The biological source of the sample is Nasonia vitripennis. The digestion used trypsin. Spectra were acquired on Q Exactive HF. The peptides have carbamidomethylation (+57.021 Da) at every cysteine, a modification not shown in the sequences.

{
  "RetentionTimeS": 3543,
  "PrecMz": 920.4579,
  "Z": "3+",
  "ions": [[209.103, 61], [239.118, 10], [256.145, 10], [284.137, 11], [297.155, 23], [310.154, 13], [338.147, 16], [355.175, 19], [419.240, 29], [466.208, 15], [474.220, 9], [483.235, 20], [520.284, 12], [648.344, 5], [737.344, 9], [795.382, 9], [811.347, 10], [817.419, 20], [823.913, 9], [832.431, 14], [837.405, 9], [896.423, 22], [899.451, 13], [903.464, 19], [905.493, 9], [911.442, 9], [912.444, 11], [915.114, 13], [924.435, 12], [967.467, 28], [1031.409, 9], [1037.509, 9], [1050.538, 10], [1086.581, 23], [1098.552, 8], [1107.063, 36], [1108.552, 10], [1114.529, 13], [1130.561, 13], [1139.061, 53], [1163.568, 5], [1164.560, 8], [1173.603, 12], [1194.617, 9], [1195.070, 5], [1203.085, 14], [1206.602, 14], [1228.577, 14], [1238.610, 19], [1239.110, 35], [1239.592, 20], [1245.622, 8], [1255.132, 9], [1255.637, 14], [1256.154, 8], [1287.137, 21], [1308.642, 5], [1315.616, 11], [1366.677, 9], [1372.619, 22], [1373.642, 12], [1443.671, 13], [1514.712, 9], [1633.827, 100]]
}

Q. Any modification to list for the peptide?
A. Yes - oxidation on M20.

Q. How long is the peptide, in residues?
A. A total of 25 residues.

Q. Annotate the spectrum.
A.
mz,ion
256.145,a2
284.137,b2
297.155,int(PAQ)
355.175,b3
419.240,y3
466.208,b4-17
483.235,b4
520.284,y4
648.344,y5
795.382,y6
832.431,y7-64
896.423,y7
903.464,y8-64
967.467,y8
1050.538,y9-64
1107.063,y21-64^2
1114.529,y9
1130.561,y21-17^2
1139.061,y21^2
1203.085,y22^2
1228.577,y10
1238.610,y23^2
1239.110,y23^2 M+1
1255.132,y24-64^2
1255.637,y24-64^2 M+1
1287.137,y24^2
1315.616,y11
1372.619,y12
1443.671,y13
1514.712,y14

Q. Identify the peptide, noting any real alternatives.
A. WPAQPVRPNAQAAGSNFATM[Oxidation]QTPFR
Match confidence: confident

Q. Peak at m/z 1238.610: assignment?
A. The ion at m/z 1238.610 is y23^2, corresponding to the last 23 residues (AQPVRPNAQAAGSNFATMQTPFR), charge 2+.

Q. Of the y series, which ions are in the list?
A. y3, y4, y5, y6, y7, y8, y9, y10, y11, y12, y13, y14, y21, y22, y23 and y24.